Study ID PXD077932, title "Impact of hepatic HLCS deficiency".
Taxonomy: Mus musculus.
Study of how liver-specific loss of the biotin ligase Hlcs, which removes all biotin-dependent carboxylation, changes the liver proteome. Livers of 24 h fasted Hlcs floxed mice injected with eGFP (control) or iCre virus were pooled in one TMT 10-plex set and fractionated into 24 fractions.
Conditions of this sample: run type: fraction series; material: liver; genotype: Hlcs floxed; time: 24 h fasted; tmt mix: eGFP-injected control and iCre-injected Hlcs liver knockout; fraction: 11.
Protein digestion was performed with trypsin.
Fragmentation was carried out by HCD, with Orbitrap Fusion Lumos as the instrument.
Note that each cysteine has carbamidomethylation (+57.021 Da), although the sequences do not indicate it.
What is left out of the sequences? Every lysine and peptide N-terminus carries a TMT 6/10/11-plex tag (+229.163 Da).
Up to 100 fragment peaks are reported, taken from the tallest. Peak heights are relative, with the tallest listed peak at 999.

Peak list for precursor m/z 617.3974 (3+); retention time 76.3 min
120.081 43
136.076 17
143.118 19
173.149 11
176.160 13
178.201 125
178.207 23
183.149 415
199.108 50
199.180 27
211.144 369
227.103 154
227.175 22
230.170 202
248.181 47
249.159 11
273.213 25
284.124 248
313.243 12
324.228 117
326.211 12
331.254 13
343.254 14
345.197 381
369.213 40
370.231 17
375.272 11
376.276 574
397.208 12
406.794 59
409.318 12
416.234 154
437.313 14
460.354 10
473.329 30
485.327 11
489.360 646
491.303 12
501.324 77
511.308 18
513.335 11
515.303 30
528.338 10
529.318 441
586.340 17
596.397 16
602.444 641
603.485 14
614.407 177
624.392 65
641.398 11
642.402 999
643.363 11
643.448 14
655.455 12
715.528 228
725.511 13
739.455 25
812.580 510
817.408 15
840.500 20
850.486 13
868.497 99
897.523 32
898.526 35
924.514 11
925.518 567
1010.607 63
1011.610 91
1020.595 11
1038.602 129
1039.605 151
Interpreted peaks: internal LP-CO at 183.149, internal PE-CO at 199.108, internal LL-CO at 199.180, internal LP at 211.144, internal PE at 227.103, internal LL at 227.175, whole tag at 230.170, internal PEG at 284.124, internal LLP at 324.228, b1+ at 345.197, y1+ at 376.276, internal LPEG at 397.208, y5++ at 406.794, b2+ at 416.234, internal IPLL at 437.313, y2+ at 489.360, a3+ at 501.324, b3-H2O+ at 511.308, b3+ at 529.318, y3+ at 602.444, a4+ at 614.407, b4-H2O+ at 624.392, b4+ at 642.402, y4+ at 715.528, b5+ at 739.455, y5+ at 812.580, a6+ at 840.500, b6-H2O+ at 850.486, b6+ at 868.497, a7+ at 897.523, a7+ isotope at 898.526, b7+ at 925.518, a8+ at 1010.607, b8-H2O+ at 1020.595, b8+ at 1038.602, b8+ isotope at 1039.605
Peptide matches:
- N(deam)ALLPEGIPLLLK, 99%
Modifications: deamidation on N1
Mass error: +0.5 ppm
Backbone bonds with an ion: 12 of 12
Protein match: Microsomal triglyceride transfer protein large subunit (Mttp, O08601)
Protein positions: 479-491
Precursor neutral mass: 1849.170 Da
Stretches of unproven order: none